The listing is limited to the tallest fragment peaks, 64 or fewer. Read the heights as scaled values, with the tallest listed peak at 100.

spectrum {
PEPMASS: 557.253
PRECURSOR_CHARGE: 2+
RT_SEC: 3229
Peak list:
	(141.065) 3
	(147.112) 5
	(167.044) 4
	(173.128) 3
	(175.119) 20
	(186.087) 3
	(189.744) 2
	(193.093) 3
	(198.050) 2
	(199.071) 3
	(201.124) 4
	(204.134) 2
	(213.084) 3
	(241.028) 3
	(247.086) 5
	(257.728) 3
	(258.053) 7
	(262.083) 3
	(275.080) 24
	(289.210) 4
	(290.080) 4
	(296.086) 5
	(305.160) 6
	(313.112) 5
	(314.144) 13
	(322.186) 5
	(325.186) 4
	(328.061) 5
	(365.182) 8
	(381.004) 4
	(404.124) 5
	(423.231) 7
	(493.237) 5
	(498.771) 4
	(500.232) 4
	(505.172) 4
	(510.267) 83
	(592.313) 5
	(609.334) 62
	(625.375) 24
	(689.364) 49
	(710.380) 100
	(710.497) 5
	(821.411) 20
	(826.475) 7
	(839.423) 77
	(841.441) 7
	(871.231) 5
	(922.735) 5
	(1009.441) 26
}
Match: NC[+57.0215]ETVSTFR
Confidence in the match: secure, 99%
Also possible: none close
PTMs: carbamidomethylation on C2; Share of listed intensity explained: 68%; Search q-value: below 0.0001
Peak identities: y(1) = 175.12, y(2) = 322.19, y(3) = 423.23, y(4) = 510.27, y(5) = 609.33, y(6) = 710.38, y(7) = 839.42, y(8)++ = 500.23, b(2) = 275.08, b(3) = 404.12, b(4) = 505.17, y(2)-NH3 = 305.16, y(4)-NH3 = 493.24, y(5)-NH3 = 592.31, y(7)-H2O = 821.41, b(2)-NH3 = 258.05, a(2) = 247.09, internal-TV-CO = 173.13, internal-TV = 201.12, internal-C[+57.0215]E-CO = 262.08, internal-C[+57.0215]E = 290.08

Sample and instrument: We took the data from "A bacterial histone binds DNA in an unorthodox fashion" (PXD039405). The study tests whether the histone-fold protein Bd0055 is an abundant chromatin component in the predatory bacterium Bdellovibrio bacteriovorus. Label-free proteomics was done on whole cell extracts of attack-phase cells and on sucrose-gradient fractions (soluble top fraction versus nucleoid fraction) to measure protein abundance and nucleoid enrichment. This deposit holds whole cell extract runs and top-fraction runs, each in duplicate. The sample: organism: Bdellovibrio bacteriovorus; material: cells; extract: whole cell extract; method: Q Exactive, HCD, 120 min gradient. Protease used: trypsin. Fragmentation = HCD.